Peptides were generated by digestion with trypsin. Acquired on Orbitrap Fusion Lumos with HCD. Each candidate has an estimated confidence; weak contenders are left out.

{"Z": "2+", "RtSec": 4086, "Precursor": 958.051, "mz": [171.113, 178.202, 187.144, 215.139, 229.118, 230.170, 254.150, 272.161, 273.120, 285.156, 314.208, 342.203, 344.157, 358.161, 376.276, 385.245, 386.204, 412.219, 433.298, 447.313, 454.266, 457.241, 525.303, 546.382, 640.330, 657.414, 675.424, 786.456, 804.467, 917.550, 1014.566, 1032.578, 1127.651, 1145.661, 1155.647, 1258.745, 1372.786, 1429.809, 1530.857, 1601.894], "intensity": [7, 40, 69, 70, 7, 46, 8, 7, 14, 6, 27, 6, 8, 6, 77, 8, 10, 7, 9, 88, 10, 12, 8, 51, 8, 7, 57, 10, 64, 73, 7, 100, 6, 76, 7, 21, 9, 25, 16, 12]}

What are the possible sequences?
TLVATGNLLDLEEVAK(+229.16)
Probability correct: 99%

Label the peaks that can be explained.
171.113 VA internal, 187.144 a2, 215.139 b2, 229.118 LD internal, 230.170 whole tag, 254.150 VAT-H2O internal, 272.161 VAT internal, 273.120 TGN internal, 285.156 GNL internal, 314.208 b3, 342.203 LLD internal, 344.157 ATGN internal, 358.161 DLE internal, 376.276 y1, 385.245 b4, 386.204 TGNL internal, 447.313 y2, 525.303 b6-H2O, 546.382 y3, 640.330 b7-NH3, 657.414 y4-H2O, 675.424 y4, 786.456 y5-H2O, 804.467 y5, 917.550 y6, 1014.566 y7-H2O, 1032.578 y7, 1127.651 y8-H2O, 1145.661 y8, 1258.745 y9, 1372.786 y10, 1429.809 y11, 1530.857 y12, 1601.894 y13